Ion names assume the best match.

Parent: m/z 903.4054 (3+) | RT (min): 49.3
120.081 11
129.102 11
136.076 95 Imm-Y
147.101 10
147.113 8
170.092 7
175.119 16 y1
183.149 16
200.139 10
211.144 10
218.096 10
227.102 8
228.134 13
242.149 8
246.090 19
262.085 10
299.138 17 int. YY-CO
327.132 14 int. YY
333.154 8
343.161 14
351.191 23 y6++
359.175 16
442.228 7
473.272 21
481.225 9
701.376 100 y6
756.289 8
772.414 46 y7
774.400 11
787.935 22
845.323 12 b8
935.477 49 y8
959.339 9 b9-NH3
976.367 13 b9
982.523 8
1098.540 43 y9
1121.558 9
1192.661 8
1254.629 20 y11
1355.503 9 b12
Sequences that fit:
1) QGDTEDAQMYTDVGVYYAPGC(+57.02)VLR (90%)
PTMs: carbamidomethylation on C21
Precursor error: +1.8 ppm
Cleavages seen: 9 of 23
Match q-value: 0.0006
Protein: Delta(24)-sterol reductase (DIM, Q39085)
Location: 446-469
Species: Arabidopsis thaliana
Observed mass: 2707.194 Da

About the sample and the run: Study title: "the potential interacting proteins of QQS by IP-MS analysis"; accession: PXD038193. The material is from Arabidopsis thaliana. The sample: material: anthers; time: flower stage 12-15; genotype: QQS overexpression (35S:QQS-GFP); extract: anti-GFP immunoprecipitation. Cleavage enzyme: trypsin. MS instrument: LTQ | fragmentation: HCD.